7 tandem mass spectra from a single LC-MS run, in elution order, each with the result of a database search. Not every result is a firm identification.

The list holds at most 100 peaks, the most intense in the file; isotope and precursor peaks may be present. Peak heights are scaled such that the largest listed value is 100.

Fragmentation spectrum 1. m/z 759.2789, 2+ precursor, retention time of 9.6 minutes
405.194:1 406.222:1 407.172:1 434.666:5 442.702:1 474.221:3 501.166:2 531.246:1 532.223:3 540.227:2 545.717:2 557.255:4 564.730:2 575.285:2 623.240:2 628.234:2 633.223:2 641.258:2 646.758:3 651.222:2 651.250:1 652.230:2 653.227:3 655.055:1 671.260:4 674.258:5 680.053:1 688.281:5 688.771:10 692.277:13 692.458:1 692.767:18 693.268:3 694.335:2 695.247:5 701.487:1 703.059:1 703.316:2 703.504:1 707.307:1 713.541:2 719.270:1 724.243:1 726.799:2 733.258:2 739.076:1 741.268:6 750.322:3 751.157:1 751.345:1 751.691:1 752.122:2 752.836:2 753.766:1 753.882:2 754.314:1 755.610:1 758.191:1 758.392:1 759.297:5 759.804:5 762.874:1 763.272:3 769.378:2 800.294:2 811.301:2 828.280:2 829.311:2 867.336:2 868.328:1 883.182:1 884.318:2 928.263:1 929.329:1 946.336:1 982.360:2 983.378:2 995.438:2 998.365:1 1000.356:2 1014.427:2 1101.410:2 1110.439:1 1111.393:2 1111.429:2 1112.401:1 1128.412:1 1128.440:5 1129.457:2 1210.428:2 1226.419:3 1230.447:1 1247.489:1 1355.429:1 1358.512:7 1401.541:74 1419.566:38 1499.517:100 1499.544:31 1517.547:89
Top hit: QYDEDGHTS(+79.97)EEK
Assignment confidence: probable, 85%
Close rivals: QYDEDGHT(+79.97)SEEK - unlikely, 5%
These differ only in where the modification sits.
Explained peaks for the leading candidate: 405.194 = y3 +EEK | 867.336 = y7 | 982.360 = y8 +D | 1111.393 = y9 +E | 1226.419 = y10 +D | 695.247 = y11^2+ +Y | 651.222 = b5 | 946.336 = b8 +GHT | 474.221 = y4-H3PO4 | 1128.440 = y10-H3PO4 | 564.730 = y10-H3PO4^2+ | 633.223 = b5-H2O | 828.280 = b7-NH3 | 929.329 = b8-NH3 | 1517.547 = precursor | 1112.401 = y9 13C

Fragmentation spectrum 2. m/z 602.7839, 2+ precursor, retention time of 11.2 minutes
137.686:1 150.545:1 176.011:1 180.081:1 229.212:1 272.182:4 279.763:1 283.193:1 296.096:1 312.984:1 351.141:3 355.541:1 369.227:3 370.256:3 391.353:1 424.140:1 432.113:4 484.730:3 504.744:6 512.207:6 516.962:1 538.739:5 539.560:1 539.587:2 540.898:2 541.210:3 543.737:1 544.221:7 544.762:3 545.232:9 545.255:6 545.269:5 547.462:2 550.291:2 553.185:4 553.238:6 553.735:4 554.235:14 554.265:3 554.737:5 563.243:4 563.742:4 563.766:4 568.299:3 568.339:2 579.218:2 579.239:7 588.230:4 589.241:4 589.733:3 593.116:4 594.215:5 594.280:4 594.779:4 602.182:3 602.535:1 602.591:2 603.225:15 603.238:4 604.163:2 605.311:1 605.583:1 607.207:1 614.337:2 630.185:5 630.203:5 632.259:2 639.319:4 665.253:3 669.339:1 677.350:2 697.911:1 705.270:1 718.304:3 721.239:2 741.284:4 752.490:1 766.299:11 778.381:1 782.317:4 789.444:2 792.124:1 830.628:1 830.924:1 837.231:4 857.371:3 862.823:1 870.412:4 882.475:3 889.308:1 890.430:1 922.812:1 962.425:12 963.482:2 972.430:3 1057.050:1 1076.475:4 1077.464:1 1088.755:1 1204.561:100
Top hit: KNPVTSTY(+79.97)SK
Assignment confidence: probable, 85%
Explained peaks: 665.253 = y5 | 766.299 = y6 +T | 962.425 = y8 +PV | 1076.475 = y9 +N | 538.739 = y9^2+ | 594.280 = precursor-NH3^2+ | 1204.561 = precursor | 594.779 = precursor-NH3^2+ 13C

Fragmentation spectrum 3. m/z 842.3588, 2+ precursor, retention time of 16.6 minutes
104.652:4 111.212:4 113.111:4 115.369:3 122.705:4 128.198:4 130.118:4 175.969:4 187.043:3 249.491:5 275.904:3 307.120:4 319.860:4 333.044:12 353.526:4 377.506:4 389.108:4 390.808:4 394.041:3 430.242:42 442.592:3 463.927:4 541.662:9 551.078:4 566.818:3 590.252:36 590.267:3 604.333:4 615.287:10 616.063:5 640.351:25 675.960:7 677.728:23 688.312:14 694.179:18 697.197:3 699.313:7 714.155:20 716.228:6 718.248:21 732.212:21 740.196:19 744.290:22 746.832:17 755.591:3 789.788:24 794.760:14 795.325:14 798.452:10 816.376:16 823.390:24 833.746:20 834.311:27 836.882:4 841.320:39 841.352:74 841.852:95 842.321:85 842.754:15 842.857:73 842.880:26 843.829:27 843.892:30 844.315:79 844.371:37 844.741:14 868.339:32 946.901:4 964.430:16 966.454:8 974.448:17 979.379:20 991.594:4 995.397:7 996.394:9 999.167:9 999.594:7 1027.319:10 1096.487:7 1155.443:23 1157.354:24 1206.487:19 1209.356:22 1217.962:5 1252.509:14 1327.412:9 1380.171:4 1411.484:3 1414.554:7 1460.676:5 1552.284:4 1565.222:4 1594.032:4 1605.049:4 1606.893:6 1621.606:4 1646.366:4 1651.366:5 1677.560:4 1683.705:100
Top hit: TTEEQVQAST(+79.97)PC(+57.02)PR
Assignment confidence: likely, 65%
Close rivals: TTEEQVQAS(+79.97)TPC(+57.02)PR - unlikely, 25%
These differ only in where the modification sits.
Explained peaks for the leading candidate: 868.339 = y7 | 996.394 = y8 +Q | 688.312 = b6 | 816.376 = b7 +Q | 974.448 = b9 +AS | 1155.443 = b10 +T(+79.97) | 1252.509 = b11 +P | 699.313 = y6-H3PO4 | 979.379 = y8-NH3 | 1206.487 = y10-NH3 | 1683.705 = precursor

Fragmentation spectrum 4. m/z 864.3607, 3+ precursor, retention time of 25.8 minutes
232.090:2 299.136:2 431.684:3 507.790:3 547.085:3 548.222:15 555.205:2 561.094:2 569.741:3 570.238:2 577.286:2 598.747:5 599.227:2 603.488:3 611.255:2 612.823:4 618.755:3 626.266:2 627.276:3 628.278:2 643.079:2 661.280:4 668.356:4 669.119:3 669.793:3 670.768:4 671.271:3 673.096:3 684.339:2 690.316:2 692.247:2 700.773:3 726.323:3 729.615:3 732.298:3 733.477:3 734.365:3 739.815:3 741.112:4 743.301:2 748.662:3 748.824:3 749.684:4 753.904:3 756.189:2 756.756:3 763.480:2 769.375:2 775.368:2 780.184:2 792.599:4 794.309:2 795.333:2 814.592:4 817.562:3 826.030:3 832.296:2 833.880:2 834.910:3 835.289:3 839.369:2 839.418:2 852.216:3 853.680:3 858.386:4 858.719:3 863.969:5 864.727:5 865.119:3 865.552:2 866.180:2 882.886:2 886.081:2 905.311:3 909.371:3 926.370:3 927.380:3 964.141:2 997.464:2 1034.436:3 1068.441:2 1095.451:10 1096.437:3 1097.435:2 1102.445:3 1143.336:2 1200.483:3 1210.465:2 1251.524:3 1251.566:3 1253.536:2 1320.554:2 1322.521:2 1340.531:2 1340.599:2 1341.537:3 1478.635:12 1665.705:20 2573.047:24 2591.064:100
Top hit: S(+79.97)RSLSNSNPDISGTPTS(+79.97)PDDEVR
Assignment confidence: possible, 40%
Close rivals: SRS(+79.97)LSNSNPDISGTPTS(+79.97)PDDEVR - unlikely, 20%; SRSLS(+79.97)NSNPDISGTPTS(+79.97)PDDEVR - unlikely, 15%; S(+79.97)RSLSNSNPDISGTPT(+79.97)SPDDEVR - unlikely, 5%
These differ only in where the modification sits.
Explained peaks for the leading candidate: 1095.451 = y9 | 548.222 = y9^2+ | 598.747 = y10^2+ +T | 1340.531 = y12 +SG | 670.768 = y12^2+ | 1665.705 = y15 +PDI | 1034.436 = y19^2+ | 611.255 = b5 | 926.370 = b8 +NSN | 569.741 = b10^2+ +PD | 1251.524 = b11 +I | 626.266 = b11^2+ | 669.793 = b12^2+ +S | 748.824 = b14^2+ +GT | 997.464 = y9-H3PO4 | 618.755 = y11-NH3^2+ | 1322.521 = y12-H2O | 794.309 = b7-H2O | 577.286 = b11-H3PO4^2+ | 1320.554 = b12-H2O | 661.280 = b12-NH3^2+ | 1478.635 = b14-H2O | 739.815 = b14-H2O^2+ | 839.369 = b16-NH3^2+ | 1200.483 = b22-NH3^2+ | 2591.064 = precursor | 299.136 = int. SNP | 570.238 = b10^2+ 13C | 671.271 = y12^2+ 13C

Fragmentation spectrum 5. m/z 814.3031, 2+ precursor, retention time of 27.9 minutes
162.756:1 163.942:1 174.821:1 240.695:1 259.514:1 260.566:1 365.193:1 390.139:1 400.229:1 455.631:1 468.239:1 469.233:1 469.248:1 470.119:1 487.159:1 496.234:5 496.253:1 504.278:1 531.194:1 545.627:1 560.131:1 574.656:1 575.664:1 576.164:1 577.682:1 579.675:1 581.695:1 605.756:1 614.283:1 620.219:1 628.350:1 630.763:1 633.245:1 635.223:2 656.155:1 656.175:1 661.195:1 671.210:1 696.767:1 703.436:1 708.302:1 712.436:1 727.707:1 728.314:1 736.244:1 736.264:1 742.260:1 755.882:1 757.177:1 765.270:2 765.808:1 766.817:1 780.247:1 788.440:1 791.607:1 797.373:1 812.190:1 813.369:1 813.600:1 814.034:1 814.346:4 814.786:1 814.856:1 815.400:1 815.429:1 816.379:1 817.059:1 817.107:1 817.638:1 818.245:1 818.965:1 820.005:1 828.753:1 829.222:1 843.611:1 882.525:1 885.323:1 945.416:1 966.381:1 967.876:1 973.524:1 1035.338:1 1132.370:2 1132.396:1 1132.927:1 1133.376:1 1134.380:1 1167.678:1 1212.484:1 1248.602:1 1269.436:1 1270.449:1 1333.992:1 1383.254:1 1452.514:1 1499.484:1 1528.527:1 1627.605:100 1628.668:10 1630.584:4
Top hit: VGMAHPY(+79.97)ES(+79.97)WYK
Assignment confidence: possible, 45%
Close rivals: VGMAHPY(+79.97)ESWY(+79.97)K - unlikely, 25%; VGMAHPYES(+79.97)WY(+79.97)K - unlikely, 15%
These differ only in where the modification sits.
Explained peaks for the leading candidate: 496.253 = y3 +WYK | 1035.338 = y6 +Y(+79.97)ES(+79.97) | 1269.436 = y8 +HP | 635.223 = y8^2+ | 736.264 = y10^2+ +MA | 1528.527 = y11 +G | 496.234 = b5 | 1132.370 = b9 | 468.239 = a5 | 1627.605 = precursor | 1133.376 = b9 13C | 1270.449 = y8 13C

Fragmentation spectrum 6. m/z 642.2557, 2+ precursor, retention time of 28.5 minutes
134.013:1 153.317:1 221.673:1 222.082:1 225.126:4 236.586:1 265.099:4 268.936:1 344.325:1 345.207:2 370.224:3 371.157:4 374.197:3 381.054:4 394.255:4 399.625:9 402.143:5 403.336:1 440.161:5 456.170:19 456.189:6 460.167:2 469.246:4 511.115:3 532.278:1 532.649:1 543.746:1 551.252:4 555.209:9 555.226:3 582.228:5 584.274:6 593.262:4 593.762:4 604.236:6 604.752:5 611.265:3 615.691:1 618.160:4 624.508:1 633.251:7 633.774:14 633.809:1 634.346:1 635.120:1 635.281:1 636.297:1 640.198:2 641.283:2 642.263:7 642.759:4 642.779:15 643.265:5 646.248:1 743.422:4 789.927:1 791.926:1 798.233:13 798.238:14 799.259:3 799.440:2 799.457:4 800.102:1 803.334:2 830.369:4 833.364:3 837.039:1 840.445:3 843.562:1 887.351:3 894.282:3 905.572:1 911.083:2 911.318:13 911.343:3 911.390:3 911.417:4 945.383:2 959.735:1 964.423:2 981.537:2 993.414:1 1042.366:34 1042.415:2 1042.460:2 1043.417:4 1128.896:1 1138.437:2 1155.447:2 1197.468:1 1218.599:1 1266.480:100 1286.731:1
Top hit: QLMLY(+79.97)Y(+79.97)HR
Assignment confidence: confident, 99%
Explained peaks: 555.209 = y3 +Y(+79.97)HR | 798.238 = y4 +Y(+79.97) | 399.625 = y4^2+ | 911.318 = y5 +L | 456.170 = y5^2+ | 1042.366 = y6 +M | 1155.447 = y7 +L | 1138.437 = y7-NH3 | 225.126 = b2-NH3 | 469.246 = b4-NH3 | 593.262 = precursor-H3PO4^2+ | 633.251 = precursor-H2O^2+ | 593.762 = precursor-H3PO4^2+ 13C

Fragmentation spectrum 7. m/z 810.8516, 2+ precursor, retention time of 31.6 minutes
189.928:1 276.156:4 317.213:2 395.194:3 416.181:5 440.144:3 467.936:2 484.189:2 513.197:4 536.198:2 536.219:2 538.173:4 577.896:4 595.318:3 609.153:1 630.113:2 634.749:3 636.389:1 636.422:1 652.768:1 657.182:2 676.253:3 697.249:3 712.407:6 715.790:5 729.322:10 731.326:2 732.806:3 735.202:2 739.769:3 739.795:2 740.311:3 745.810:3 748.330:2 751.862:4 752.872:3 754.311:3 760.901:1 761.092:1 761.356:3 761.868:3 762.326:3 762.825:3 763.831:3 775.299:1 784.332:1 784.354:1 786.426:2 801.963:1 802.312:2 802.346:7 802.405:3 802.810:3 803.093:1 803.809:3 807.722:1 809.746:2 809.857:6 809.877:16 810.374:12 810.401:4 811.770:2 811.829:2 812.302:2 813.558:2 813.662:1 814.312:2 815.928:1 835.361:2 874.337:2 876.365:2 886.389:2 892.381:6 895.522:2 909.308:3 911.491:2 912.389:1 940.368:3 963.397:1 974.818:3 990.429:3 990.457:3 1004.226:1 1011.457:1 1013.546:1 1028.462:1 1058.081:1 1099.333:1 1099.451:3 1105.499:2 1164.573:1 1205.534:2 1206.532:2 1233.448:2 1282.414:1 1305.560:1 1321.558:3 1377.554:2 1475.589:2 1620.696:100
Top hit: VGSGDTNNFPY(+79.97)LEK
Assignment confidence: probable, 90%
Explained peaks: 276.156 = y2 +EK | 729.322 = y5 +PY(+79.97)L | 990.429 = y7 +NF | 1205.534 = y9 +TN | 1377.554 = y11 +GD | 732.806 = y12^2+ +S | 416.181 = b5 | 892.381 = b9 | 761.868 = precursor-H3PO4^2+ | 802.346 = precursor-NH3^2+ | 1620.696 = precursor | 1206.532 = y9 13C

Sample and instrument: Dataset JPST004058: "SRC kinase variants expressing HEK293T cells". Sample organism: Homo sapiens. Experimental condition: strain: HEK293T; material: cell lysate; extract: TiO2 phosphopeptide enrichment. The proteins had been digested by trypsin.